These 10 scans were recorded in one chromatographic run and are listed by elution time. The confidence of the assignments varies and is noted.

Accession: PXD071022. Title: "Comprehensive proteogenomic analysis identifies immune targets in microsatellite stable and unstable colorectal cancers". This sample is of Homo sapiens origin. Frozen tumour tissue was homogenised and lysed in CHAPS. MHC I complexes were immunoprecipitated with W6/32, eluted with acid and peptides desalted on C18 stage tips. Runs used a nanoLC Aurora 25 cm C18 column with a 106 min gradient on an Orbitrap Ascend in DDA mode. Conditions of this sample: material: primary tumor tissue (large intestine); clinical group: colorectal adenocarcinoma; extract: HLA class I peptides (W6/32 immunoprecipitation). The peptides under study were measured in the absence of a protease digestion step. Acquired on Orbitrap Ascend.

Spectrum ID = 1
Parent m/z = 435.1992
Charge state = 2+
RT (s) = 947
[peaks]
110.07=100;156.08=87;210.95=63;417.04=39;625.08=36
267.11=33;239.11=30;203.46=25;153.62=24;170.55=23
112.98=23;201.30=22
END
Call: HETGAFAH (40%) / something unlisted (60%)
Assigned peaks: imm(H) at 110.07, y1 at 156.08, a2 at 239.11, b2 at 267.11

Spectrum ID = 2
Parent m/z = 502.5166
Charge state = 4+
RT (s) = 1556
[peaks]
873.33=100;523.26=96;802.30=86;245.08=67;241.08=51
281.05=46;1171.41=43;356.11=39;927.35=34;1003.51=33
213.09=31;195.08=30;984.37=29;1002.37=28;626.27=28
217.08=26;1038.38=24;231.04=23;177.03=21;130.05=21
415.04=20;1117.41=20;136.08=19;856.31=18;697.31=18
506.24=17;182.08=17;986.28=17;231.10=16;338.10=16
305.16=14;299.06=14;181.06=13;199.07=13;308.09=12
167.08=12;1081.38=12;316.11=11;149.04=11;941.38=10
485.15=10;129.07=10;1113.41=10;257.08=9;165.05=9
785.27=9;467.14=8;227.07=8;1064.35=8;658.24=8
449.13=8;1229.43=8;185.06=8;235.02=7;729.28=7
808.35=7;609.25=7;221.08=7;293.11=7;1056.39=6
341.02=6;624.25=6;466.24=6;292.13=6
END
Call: not identified

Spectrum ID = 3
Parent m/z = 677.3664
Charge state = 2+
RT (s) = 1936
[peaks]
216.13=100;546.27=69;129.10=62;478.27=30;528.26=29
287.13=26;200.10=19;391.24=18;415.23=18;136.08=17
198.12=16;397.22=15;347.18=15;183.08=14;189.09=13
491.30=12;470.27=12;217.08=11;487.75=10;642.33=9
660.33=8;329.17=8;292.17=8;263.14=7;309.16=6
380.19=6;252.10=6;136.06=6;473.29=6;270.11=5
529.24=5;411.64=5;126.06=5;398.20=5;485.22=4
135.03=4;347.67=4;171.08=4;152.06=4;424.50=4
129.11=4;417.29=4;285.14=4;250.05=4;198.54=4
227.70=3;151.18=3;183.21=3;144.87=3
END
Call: unidentified

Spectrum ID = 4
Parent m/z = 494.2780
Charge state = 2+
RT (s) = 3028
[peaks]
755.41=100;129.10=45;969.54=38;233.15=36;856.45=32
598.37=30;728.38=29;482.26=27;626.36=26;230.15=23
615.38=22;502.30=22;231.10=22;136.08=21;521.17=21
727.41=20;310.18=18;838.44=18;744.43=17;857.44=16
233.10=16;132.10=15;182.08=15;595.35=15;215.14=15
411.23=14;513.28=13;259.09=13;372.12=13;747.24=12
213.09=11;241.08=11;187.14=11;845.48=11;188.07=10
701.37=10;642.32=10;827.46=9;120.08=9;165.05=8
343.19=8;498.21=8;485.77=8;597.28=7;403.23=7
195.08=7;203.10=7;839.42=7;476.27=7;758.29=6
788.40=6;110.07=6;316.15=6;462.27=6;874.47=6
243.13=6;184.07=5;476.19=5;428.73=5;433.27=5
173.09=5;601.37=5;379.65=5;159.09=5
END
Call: LERNIETI (90%) / LERQVETI (5%)
Intensity explained: 35% | Organism: Homo sapiens
Assigned peaks for the first candidate: y1 at 132.10, a2 at 215.14, y2 at 233.15, b2 at 243.13, b7++ at 428.73, b4 at 513.28, a5 at 598.37, b5 at 626.36, y6-H2O at 727.41, b6 at 755.41, b7-H2O at 838.44, b7-NH3 at 839.42, b7 at 856.45, y7-NH3 at 857.44, y7 at 874.47

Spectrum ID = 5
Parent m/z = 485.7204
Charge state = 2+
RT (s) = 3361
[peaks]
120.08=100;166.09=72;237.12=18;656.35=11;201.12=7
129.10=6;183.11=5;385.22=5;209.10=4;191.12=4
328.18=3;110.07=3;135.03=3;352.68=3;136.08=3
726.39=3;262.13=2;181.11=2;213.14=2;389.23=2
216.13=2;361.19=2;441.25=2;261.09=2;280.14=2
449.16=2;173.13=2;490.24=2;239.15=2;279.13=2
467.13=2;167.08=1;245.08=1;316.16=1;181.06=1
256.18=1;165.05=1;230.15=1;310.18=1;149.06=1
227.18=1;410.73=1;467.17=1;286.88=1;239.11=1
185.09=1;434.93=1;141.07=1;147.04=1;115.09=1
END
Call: unassigned

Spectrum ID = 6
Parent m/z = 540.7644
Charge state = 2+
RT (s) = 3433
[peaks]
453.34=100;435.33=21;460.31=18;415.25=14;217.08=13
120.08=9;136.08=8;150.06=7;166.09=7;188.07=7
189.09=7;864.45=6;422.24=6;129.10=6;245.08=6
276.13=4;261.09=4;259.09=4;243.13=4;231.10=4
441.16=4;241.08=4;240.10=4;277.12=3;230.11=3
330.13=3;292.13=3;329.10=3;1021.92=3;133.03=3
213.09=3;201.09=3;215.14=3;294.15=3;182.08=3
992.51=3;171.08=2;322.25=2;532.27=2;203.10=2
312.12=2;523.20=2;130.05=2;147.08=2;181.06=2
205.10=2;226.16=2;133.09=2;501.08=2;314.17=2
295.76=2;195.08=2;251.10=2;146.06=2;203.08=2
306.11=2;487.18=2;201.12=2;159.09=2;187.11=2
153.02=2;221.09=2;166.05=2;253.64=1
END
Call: SEEEALKQF (75%) / something unlisted (25%)
Assigned peaks: imm(F) at 120.08, y1 at 166.09, a2 at 189.09, b2 at 217.08, y2-H2O at 276.13, y2-NH3 at 277.12, y2 at 294.15, y3 at 422.24, y7 at 864.45

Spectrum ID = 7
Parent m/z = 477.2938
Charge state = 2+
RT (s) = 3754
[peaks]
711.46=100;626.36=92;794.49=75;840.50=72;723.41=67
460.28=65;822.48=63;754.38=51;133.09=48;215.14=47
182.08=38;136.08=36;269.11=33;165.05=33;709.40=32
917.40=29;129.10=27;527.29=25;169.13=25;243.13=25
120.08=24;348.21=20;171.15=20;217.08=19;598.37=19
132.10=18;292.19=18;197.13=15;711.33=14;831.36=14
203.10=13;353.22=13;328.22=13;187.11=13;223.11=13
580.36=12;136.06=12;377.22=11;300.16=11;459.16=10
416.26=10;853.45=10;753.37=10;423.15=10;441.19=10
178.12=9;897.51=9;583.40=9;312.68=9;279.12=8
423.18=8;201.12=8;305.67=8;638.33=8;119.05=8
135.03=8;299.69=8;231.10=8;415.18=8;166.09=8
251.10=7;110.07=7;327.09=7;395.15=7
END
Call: IEQRVPVL (98%)
Intensity explained: 42% | Organism: Homo sapiens
Assigned peaks: y1 at 132.10, a2 at 215.14, b2 at 243.13, y3 at 328.22, b4 at 527.29, y5 at 583.40, a5 at 598.37, b5 at 626.36, y6 at 711.46, b6 at 723.41, a7 at 794.49, b7 at 822.48, y7 at 840.50

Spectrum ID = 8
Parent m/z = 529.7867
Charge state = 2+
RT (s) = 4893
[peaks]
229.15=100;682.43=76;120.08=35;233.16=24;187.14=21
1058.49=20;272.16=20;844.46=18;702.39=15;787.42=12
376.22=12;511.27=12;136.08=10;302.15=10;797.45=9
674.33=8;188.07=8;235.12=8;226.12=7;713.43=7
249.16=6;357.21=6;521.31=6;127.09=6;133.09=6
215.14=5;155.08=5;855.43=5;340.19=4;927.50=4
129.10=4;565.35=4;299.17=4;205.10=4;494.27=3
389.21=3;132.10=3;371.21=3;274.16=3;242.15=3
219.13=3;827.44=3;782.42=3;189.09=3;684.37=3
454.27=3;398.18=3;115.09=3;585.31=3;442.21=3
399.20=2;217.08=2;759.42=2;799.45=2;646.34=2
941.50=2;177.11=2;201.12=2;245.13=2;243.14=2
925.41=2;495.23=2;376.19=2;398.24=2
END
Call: unidentified

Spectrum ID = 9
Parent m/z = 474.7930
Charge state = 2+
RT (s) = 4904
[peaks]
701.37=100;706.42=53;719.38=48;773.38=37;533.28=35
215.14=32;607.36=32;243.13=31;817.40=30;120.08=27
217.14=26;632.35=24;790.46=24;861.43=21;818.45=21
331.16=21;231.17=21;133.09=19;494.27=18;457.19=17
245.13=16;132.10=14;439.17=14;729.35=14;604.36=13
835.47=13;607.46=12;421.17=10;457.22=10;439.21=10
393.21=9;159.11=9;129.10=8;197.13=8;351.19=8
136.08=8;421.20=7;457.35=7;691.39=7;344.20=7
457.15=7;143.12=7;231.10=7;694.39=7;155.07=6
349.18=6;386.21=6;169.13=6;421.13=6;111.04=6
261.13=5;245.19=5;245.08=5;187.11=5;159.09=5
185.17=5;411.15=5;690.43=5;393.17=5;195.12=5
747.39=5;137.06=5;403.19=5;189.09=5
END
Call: unidentified

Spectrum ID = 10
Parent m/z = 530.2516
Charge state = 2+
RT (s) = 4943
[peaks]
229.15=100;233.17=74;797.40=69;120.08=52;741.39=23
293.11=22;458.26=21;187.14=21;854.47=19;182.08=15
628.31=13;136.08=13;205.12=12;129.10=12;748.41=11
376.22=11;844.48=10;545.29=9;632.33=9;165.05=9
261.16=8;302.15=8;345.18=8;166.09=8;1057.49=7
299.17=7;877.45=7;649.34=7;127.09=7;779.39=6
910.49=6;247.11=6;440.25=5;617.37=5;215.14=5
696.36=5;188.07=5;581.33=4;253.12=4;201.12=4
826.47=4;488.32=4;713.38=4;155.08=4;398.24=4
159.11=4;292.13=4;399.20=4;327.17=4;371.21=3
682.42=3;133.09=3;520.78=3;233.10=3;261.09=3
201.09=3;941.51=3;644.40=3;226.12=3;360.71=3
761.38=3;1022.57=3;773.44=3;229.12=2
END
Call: no confident match